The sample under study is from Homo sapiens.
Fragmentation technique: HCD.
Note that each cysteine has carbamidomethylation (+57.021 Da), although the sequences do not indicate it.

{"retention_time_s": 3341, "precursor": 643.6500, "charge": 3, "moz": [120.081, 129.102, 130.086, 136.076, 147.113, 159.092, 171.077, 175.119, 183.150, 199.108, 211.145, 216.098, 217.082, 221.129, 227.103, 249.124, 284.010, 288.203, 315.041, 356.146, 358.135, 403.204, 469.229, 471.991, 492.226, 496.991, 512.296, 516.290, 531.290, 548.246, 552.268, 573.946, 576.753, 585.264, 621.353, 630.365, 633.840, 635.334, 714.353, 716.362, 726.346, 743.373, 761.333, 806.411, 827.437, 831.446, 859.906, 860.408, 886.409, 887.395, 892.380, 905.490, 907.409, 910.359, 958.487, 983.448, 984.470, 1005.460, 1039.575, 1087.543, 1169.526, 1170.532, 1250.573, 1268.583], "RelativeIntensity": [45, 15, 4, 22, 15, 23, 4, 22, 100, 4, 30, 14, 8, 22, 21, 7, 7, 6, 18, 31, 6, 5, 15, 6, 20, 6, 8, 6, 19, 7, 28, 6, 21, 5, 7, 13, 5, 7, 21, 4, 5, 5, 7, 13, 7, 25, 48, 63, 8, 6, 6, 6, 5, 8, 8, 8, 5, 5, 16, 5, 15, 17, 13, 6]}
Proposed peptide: PIPEELYEMLSDHSIR
Confidence: 90%
Modifications: none | Elemental formula: C85H133N21O28S | Bonds covered: 8 of 15 | Organism: Homo sapiens | Neutral mass: 1927.928 Da | Order not shown by the fragments: P1-I2, P3-L6, Y7-E8, S11-D12, H13-S14
Explained peaks:
- 136.076: imm. Y
- 175.119: y1
- 183.150: a2
- 211.145: b2
- 288.203: y2
- 356.146: int. PEE
- 469.229: int. IPEE
- 512.296: y4
- 714.353: y6
- 761.333: int. PEELYE
- 827.437: y7
- 859.906: y14++
- 860.408: y14++ isotope
- 958.487: y8
- 1250.573: y10